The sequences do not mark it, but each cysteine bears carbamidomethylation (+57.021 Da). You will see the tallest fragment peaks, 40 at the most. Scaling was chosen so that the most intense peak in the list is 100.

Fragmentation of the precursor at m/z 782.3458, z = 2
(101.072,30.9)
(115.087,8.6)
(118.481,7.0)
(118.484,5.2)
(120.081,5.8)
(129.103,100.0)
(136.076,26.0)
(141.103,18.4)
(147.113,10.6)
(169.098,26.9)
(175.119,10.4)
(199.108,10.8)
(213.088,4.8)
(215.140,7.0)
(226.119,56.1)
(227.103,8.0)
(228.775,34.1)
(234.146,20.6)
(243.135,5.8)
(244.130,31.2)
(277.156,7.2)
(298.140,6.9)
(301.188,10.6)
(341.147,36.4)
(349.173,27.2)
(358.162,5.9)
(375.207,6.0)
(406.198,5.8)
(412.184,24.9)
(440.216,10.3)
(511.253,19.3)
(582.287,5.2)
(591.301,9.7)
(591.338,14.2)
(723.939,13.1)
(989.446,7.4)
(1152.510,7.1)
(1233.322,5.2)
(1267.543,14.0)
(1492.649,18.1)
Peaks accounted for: [(234.15, "y2"), (349.17, "y3"), (591.30, "y5"), (1152.51, "y10"), (1267.54, "y11"), (1492.65, "y13"), (169.10, "b2"), (412.18, "b4"), (511.25, "b5"), (582.29, "b6"), (989.45, "y9-CH4SO"), (141.10, "a2"), (341.15, "internal PQD"), (358.16, "internal EDL"), (440.22, "internal PQDV"), (101.07, "immonium Q")]
Putative IDs: {"APQDVAM[Oxidation]EDLEDKS": "99%"}
PTMs: oxidation on M7; Calculated monoisotopic mass: 1562.6770 Da; Intensity explained: 41%; Bonds covered: 9 of 13; Species: Mus musculus; Precursor neutral mass: 1562.677 Da

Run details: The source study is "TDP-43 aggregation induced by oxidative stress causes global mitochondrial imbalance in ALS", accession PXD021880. Sample organism: Mus musculus. Enzyme used for proteolysis: trypsin. Mass spectrometer: Q Exactive HF. Charge deconvolution was applied to those fragments whose charge was readable.